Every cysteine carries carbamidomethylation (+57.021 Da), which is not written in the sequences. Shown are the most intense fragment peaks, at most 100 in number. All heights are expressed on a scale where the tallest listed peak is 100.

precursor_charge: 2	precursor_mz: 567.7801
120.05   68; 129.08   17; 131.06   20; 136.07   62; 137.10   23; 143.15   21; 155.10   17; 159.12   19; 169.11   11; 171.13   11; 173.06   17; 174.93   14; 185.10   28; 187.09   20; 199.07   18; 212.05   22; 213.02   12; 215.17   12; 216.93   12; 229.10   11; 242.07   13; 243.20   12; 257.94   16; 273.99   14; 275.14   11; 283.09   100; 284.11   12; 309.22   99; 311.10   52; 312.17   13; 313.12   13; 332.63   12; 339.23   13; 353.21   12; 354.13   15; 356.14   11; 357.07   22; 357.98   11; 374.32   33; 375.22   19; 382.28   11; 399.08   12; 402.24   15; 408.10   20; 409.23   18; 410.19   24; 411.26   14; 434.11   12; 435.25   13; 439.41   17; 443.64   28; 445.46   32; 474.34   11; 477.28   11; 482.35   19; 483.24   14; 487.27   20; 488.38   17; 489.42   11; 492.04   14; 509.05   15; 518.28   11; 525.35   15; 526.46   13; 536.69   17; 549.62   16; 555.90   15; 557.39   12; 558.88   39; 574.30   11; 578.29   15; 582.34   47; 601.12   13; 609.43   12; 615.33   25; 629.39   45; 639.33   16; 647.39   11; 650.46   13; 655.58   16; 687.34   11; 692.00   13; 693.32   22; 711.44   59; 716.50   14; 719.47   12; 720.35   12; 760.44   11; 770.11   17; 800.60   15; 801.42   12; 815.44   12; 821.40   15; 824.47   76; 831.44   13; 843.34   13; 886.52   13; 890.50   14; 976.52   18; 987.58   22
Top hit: FYIEGSEPGK(+8.01)
Estimated confidence: 99%
Monoisotopic mass: 1133.5484 Da; Species: Homo sapiens; Measured neutral mass: 1133.546 Da; Order not shown by the fragments: G5-E7, P8-G9
Ion assignments:
imm. Y: 136.07
y1: 155.10
a2: 283.09
y3: 309.22
b2: 311.10
y5 or a4: 525.35
p-H2O(2+): 558.88
y6: 582.34
y7: 711.44
y8: 824.47
y9: 987.58

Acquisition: The specimen is from Homo sapiens. Conditions of this sample: strain: HEK293 Flp-In T-REx; material: whole cell lysate; medium: SILAC DMEM high glucose with 10% dialyzed FBS; time: 72 h after siRNA transfection; silac mix: TRABD siRNA versus non-targeting siRNA. Proteins were cut into peptides with trypsin. MS/MS on Orbitrap Ascend, fragmentation by HCD. MS2 resolution: low (0.5 m/z tolerance).